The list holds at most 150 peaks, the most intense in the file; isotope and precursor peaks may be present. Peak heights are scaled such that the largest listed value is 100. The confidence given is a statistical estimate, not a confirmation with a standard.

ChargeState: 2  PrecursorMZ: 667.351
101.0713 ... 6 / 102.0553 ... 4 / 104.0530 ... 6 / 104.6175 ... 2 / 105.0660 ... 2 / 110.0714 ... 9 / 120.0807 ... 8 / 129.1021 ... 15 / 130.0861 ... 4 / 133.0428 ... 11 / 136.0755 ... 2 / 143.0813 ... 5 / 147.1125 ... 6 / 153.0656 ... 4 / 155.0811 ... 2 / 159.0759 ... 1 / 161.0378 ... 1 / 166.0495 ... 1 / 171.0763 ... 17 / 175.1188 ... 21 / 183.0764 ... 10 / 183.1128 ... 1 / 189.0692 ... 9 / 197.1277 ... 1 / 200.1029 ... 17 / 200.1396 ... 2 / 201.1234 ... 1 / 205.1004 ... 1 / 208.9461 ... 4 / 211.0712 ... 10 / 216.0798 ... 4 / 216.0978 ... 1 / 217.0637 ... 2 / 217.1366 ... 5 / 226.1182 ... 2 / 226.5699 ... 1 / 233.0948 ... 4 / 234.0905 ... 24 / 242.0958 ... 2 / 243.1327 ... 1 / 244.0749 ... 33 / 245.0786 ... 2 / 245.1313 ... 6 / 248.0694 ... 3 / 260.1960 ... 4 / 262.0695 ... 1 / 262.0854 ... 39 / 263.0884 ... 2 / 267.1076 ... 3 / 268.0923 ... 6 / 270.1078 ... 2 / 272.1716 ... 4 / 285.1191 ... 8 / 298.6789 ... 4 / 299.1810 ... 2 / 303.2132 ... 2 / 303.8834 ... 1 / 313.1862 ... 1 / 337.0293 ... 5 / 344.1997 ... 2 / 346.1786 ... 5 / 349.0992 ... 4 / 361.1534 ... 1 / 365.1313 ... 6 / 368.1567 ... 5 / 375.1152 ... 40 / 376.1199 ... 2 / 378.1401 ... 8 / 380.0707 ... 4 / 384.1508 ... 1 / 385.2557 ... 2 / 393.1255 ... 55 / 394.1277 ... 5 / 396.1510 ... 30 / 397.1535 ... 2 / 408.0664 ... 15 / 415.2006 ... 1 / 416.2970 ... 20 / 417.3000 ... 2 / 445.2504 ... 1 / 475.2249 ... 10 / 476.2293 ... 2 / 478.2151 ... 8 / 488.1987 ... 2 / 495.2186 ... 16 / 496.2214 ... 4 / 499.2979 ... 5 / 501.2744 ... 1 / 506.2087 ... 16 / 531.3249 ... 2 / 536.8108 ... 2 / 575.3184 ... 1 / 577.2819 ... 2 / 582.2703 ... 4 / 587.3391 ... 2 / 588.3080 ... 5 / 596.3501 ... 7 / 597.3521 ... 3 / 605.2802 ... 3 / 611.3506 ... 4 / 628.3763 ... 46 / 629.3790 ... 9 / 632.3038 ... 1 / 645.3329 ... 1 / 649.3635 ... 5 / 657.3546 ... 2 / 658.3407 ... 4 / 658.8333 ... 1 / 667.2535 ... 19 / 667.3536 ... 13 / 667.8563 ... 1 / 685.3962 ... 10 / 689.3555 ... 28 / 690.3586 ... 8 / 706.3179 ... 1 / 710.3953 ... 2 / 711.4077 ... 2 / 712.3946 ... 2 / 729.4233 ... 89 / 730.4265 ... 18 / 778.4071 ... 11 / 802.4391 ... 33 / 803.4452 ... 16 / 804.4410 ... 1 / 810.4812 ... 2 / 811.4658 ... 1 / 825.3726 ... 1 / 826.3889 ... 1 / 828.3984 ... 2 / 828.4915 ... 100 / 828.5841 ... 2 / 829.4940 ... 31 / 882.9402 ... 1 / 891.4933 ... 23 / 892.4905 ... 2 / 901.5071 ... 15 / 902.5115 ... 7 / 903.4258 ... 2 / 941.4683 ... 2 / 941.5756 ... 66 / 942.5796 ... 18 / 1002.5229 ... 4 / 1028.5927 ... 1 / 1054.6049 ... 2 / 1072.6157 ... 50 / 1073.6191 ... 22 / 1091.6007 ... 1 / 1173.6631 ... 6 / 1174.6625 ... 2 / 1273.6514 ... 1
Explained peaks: y1 (175.12), y2 (303.21), y3 (416.30), y4 (531.32), y5 (628.38), y6 (729.42), y7 (828.49), y8 (941.58), y9 (1072.62), y9(2+) (536.81), y10 (1173.66), y10(2+) (587.34), b2 (262.09), b3 (393.13), b4 (506.21), b5 (605.28), b6 (706.32), y5-17 (611.35), y6-18 (711.41), y6-17 (712.39), y7-18 (810.48), y7-17 (811.47), y9-18 (1054.60), b2-18 (244.07), b3-18 (375.12), b4-18 (488.20), a1 (133.04), a2 (234.09), a3 (365.13), a4 (478.22), a5 (577.28), parent-18(2+) (658.34), parent-17(2+) (658.83), parent(2+) (667.35), int(VT-18) (183.11), int(VT) (201.12), int(TM-28) (205.10), int(ML-28) (217.14), int(TM) (233.09), int(ML) (245.13), int(MLV) (344.20), int(TML) (346.18), int(TMLV) (445.25), Imm-M (104.05), b2-18 iso1 (245.08), b2 iso1 (263.09), b3-18 iso1 (376.12), b3 iso1 (394.13), y3 iso1 (417.30), y5 iso1 (629.38), parent(2+) iso1 (667.86), y6 iso1 (730.43), y7 iso1 (829.49), y8 iso1 (942.58), y9 iso1 (1073.62), y10 iso1 (1174.66)
What it could be:
  C[Carbamidomethyl]TMLVTPDLKR (0.99)
Modified residues: carbamidomethylation on C1
Explained intensity: 60%
Bond coverage: 10 of 10
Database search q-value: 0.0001
Neutral mass: 1332.687 Da

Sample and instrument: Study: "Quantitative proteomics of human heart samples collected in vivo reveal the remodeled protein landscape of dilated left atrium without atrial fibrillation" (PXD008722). Taxon: Homo sapiens. The sample: material: right atrium biopsy; clinical group: mitral valve regurgitation; fraction: 8. Proteolysis: trypsin. Acquisition: HCD on Q Exactive.